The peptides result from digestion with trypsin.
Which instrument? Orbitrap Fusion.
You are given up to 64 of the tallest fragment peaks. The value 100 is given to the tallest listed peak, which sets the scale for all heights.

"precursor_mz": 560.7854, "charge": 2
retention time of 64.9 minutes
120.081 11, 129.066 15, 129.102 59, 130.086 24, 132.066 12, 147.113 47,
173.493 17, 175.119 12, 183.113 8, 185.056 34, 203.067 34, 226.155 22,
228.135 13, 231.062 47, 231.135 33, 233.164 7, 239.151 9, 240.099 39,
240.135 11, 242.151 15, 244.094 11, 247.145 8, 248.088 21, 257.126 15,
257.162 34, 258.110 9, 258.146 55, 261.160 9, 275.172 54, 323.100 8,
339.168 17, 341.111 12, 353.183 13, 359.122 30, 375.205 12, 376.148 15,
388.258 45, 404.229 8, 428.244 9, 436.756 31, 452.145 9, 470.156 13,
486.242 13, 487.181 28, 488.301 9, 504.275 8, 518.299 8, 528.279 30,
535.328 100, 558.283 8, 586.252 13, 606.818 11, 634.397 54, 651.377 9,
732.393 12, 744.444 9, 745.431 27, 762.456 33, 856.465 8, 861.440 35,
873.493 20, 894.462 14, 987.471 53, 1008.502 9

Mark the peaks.
535.328 [y4] | 129.102 [y1-18] | 258.146 [y2-17] | 275.172 [y2] | 634.397 [y5] | 147.113 [y1] | 231.062 [b2] | 388.258 [y3] | 257.162 [y2-18] | 203.067 [a2] | 762.456 [y6] | 359.122 [b3] | 487.181 [b4] | 745.431 [y6-17] | 130.086 [y1-17] | 873.493 [y7-17] | 242.151 [int IQ] | 257.126 [int QQ] | 586.252 [b5] | 228.135 [int QV] | 470.156 [b4-17] | 341.111 [b3-18] | 375.205 [int QVF] | 120.081 [imm. F] | 244.094 [int DQ] | 261.160 [int FI] | 518.299 [y4-17] | 247.145 [int VF] | 233.164 [int FI-28]

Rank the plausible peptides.
DDQQVFIQK (very strong, 99%)